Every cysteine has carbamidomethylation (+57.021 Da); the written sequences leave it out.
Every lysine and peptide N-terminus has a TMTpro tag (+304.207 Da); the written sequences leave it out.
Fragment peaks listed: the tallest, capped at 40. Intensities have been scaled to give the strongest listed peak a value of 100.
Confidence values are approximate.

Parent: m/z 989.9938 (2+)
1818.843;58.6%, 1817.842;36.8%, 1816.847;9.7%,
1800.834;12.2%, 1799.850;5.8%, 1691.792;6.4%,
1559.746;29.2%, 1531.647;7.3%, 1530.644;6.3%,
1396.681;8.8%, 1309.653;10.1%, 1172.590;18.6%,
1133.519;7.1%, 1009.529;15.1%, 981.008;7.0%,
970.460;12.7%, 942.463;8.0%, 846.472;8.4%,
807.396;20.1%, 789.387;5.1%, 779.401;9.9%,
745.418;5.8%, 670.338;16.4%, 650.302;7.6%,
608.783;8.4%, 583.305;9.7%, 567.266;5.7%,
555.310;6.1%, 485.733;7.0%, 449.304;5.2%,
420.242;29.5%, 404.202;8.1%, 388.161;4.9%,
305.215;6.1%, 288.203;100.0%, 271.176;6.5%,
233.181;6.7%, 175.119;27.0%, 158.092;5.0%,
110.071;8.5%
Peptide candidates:
#1 DYSHYYTTIQDLR [99%]
Mods: only the fixed ones; Monoisotopic mass: 1977.9757 Da; Precursor mass error: -1.3 ppm; Share of listed intensity explained: 69%; Backbone bonds with an ion: 9 of 12; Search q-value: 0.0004; Source protein: Keratin, type I cytoskeletal 19 (KRT19, P08727); Organism: Homo sapiens; Observed mass: 1977.973 Da
Fragment ions: 110.071: imm. H | 158.092: y(1)-NH3 | 175.119: y(1) | 271.176: y(2)-NH3 | 288.203: y(2) | 305.215: whole tag | 388.161: YSH internal | 420.242: b(1) | 555.310: a(2) | 567.266: b(6)(2+) | 583.305: b(2) | 608.783: b(7)-H2O(2+) | 670.338: b(3) | 745.418: y(6) | 779.401: a(4) | 789.387: b(4)-H2O | 807.396: b(4) | 846.472: y(7) | 942.463: a(5) | 970.460: b(5) | 1009.529: y(8) | 1133.519: b(6) | 1172.590: y(9) | 1309.653: y(10) | 1396.681: y(11) | 1559.746: y(12) | 1691.792: b(11)

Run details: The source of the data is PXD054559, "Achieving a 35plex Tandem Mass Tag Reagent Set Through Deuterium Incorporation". The sample is from Homo sapiens. Sample conditions: material: cells. Proteins were subjected to digestion with trypsin. The data were collected using HCD fragmentation.